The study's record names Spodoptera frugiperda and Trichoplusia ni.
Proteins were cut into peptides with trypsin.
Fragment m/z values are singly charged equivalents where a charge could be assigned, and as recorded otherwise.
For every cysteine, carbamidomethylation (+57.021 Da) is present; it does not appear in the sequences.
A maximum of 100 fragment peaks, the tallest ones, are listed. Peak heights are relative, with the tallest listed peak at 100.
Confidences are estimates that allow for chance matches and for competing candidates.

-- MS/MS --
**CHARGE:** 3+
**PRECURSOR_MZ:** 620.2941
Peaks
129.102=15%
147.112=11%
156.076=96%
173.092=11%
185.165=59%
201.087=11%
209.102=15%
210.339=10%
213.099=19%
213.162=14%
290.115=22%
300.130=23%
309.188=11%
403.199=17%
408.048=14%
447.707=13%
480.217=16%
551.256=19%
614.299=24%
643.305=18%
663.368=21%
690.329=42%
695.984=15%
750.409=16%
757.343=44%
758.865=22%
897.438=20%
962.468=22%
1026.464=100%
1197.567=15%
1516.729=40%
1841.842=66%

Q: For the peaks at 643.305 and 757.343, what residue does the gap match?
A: With a residue mass of 114.043, asparagine (N) matches the gap of 114.038.

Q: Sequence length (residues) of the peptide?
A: Residues: 18.

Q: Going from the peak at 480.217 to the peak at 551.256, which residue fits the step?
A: The residue matching the gap of 71.039 is alanine (A), residue mass 71.037.

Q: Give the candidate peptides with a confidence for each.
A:
* EAAAHAIEATHNTEISGH (prob. 0.99)

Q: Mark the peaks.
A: y1 (156.076) | a2 (173.092) | b2 (201.087) | AH internal (209.102) | y2 (213.099) | y3 (300.130) | y8(2+) (447.707) | b5 (480.217) | b6 (551.256) | parent-18(3+) (614.299) | y6 (643.305) | y13(2+) (690.329) | y7 (757.343) | y14(2+) (758.865) | y14 (1516.729)

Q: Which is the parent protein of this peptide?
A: Nucleolysin TIAR isoform X1 (LOC118275423, A0A2H1WI71, Spodoptera frugiperda), residues 254 to 271 (other genes whose proteins hold it: 2).

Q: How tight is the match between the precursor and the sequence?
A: From the calculated m/z, 620.2941, an error of 0.0 ppm follows.

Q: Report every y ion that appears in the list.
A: y1, y2, y3, y6, y7, y8, y13 and y14.